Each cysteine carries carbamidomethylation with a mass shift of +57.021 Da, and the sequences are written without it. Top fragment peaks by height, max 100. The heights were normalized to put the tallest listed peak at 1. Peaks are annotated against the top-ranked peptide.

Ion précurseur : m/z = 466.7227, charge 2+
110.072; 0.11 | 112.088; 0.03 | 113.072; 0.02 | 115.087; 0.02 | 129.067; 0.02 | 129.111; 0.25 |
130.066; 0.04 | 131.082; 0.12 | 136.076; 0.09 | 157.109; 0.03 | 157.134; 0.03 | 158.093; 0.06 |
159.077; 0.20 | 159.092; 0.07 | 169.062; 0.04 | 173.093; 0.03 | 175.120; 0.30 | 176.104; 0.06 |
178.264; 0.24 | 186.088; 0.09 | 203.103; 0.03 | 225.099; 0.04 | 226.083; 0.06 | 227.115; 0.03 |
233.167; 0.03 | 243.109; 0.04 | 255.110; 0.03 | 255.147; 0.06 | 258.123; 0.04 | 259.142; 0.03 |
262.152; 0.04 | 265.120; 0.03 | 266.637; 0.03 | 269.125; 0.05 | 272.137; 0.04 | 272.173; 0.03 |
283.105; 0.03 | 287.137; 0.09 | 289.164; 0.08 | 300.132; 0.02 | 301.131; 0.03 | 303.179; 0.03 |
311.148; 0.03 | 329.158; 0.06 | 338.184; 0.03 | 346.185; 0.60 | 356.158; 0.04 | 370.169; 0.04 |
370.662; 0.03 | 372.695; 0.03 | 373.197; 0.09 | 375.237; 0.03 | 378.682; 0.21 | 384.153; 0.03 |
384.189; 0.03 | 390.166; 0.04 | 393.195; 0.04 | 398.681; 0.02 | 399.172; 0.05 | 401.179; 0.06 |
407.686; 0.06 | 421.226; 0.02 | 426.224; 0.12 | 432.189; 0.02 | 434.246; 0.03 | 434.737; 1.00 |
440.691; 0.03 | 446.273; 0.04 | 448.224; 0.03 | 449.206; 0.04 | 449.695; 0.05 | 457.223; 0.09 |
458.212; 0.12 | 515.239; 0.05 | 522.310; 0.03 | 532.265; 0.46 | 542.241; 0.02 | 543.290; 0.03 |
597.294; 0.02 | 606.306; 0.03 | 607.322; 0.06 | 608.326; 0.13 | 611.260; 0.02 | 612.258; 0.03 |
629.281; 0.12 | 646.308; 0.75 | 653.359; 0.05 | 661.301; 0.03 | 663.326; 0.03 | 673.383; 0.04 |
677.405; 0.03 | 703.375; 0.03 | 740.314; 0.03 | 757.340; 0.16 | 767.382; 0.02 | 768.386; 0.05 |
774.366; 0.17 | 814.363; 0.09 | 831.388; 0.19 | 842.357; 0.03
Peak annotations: y5 = 646.308; y3 = 346.185; y4 = 532.265; y1 = 175.120; b2 = 159.077; y7 = 831.388; y6 = 774.366; y6-NH3 = 757.340; a2 = 131.082; precursor-NH3++ = 458.212; y5-NH3 = 629.281; y7-NH3 = 814.363; internal GQ = 186.088; b3 = 287.137; y2 = 289.164; imm W = 159.092; y7-NH3++ = 407.686; y1-NH3 = 158.093; b4 = 401.179; y3-NH3 = 329.158; y4-NH3 = 515.239; b3-H2O = 269.125; internal QN = 243.109; y2-NH3 = 272.137; y4-NH3++ = 258.123; imm R-NH3 = 112.088; internal NW = 301.131; b7-H2O = 740.314; y1-H2O = 157.109; a3 = 259.142; y4++ = 266.637; b4-NH3 = 384.153; internal GQN = 300.132
What it could be: {"TGQNWGNR": 0.99}
PTMs: none
Elemental formula: C38H57N15O13
Mass error: +5.2 ppm
Source protein: UvrABC system protein C (uvrC, Q2KA54)
Location: 323-330
Organism: Rhizobium etli
Neutral mass: 931.431 Da
Order taken from the database: none

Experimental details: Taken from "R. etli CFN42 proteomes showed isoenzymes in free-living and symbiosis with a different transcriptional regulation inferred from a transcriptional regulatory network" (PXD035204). Organism: Rhizobium etli CFN 42. Digestion enzyme: trypsin. The fragmentation method was HCD, and the measurements were made on LTQ.